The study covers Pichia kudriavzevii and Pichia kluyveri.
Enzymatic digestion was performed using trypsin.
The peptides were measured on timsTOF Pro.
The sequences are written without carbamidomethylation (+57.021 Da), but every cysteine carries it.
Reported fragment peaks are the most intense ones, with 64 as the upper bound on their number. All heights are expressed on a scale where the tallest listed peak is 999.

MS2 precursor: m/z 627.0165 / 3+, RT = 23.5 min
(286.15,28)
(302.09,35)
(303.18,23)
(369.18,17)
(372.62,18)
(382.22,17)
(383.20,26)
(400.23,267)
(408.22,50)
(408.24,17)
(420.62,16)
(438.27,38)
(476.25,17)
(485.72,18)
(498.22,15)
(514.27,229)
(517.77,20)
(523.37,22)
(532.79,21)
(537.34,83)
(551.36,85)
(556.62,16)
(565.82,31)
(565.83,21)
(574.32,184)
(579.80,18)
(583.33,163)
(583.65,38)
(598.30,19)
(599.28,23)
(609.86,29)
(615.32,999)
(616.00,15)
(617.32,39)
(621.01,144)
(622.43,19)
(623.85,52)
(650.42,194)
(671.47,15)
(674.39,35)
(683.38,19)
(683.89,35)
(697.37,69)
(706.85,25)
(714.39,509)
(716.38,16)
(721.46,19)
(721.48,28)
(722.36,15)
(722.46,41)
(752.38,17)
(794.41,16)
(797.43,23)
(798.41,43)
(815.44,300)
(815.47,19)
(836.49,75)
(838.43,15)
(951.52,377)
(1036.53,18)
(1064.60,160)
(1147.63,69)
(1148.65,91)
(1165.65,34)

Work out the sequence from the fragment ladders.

At charge 3+, a precursor m/z of 627.0165 gives a neutral mass of 1878.028 Da.

Take water plus a proton (19.018) as the start and read the y series from the C-terminus:
y2 303.18: +284.16 = a gap consistent with Q + R
y3 400.23: +97.05 = P
y4 514.27: +114.04 = N
y5 615.32: +101.05 = T
y6 714.39: +99.07 = V
y7 815.44: +101.05 = T
Going from the last y ion to the whole peptide (MH+): 1063.59 = an open gap

b ladder, read from the N-terminal end, beginning with a proton (1.007):
b ion 438.27: +437.26 = an open gap
b ion 551.36: +113.09 = L/I
b ion 650.42: +99.06 = V
b ion 721.46: +71.04 = A
b ion 836.49: +115.03 = D
b ion 951.52: +115.03 = D
b ion 1064.60: +113.08 = L/I
b ion 1165.65: +101.05 = T

Putting the steps together: (437.26 Da)LVADDLTVTNP(284.16 Da). This is not a full sequence. Read L as L or I.

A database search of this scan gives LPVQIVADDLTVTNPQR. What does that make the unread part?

Gap 437.26 -> LPVQ (437.264)
Gap 284.16 -> QR (284.160)
Peptide mass: 1878.021 Da (calculated).

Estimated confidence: firm
Assigned peaks:
286.15,y2-NH3
303.18,y2
382.22,y3-H2O
383.20,y3-NH3
400.23,y3
408.22,y7++
438.27,b4
514.27,y4
537.34,int(PVQIV)
551.36,b5
598.30,y5-NH3
615.32,y5
621.01,p-H2O+++
622.43,a6
650.42,b6
697.37,y6-NH3
714.39,y6
721.46,b7
797.43,y7-H2O
798.41,y7-NH3
815.44,y7
836.49,b8
951.52,b9
1064.60,b10
1147.63,b11-H2O
1148.65,b11-H2O isotope
1165.65,b11